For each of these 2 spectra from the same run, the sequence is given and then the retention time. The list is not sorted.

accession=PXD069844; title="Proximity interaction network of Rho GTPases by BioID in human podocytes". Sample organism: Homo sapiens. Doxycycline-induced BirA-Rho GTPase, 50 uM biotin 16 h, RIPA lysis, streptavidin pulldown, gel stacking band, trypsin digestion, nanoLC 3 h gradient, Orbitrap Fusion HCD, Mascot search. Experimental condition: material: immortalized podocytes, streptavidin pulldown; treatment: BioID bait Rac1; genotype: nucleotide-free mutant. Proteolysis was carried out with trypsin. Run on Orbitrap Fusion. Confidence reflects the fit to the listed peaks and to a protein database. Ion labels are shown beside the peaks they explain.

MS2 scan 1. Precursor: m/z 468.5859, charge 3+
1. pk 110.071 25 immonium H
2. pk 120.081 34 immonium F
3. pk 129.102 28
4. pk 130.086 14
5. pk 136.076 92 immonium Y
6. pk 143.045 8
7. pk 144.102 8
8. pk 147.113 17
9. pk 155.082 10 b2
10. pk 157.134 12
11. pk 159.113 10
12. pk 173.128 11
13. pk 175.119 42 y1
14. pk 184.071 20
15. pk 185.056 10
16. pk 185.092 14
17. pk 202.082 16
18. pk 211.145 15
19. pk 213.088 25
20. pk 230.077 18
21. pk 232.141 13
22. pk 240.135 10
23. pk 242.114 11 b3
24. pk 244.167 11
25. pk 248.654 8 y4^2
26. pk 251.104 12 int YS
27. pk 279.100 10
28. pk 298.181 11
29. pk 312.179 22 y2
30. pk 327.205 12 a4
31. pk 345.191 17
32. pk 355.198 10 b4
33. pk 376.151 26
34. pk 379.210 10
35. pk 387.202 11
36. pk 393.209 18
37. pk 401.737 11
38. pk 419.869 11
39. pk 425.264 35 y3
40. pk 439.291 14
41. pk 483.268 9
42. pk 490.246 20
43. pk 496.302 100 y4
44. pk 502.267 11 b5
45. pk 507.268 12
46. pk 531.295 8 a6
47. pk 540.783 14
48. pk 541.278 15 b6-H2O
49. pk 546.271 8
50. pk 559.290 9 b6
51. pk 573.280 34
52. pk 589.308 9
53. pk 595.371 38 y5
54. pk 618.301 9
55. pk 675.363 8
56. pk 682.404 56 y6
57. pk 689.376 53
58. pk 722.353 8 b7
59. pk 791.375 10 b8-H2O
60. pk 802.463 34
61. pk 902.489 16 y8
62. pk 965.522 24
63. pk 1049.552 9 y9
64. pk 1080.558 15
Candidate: PGSLFGYSVALHR (0.99)
Elution time: 92.7 minutes

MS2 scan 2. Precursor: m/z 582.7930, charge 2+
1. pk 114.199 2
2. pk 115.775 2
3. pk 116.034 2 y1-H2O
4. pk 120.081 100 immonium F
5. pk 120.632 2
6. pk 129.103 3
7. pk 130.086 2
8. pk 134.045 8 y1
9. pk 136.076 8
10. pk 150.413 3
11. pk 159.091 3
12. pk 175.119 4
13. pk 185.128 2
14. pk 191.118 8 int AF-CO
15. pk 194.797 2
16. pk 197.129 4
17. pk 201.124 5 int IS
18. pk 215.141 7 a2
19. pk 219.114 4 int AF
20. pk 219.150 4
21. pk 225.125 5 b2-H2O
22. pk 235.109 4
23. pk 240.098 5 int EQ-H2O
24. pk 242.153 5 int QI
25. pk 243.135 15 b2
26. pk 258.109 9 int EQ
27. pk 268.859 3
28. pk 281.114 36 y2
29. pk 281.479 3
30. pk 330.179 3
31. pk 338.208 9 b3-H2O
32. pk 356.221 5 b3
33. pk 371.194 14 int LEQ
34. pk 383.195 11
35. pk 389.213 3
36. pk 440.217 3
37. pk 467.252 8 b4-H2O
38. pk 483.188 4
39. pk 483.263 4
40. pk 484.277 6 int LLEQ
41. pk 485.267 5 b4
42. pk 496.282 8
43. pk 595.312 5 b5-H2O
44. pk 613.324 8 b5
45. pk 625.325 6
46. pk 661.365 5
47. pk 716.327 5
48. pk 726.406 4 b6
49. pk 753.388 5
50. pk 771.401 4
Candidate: ELLEQISAFD (0.99)
Elution time: 134.4 minutes